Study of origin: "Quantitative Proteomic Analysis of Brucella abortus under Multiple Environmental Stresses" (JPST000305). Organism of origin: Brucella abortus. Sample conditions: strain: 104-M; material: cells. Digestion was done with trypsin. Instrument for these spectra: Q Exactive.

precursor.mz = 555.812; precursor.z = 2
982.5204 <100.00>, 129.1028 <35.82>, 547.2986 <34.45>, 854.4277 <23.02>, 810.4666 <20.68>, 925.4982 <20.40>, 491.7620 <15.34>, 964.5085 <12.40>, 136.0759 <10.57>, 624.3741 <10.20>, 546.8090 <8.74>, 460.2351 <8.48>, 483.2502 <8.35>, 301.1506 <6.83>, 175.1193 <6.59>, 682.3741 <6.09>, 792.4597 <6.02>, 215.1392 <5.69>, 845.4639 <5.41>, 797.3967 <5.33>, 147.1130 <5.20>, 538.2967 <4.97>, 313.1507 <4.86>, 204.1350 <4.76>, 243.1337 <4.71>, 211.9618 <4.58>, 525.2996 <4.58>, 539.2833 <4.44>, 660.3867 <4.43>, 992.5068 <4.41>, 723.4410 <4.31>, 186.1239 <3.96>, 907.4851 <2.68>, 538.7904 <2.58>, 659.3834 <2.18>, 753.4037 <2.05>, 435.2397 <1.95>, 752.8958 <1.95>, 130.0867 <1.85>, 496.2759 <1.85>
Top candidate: unassigned
Precursor neutral mass: 1109.609 Da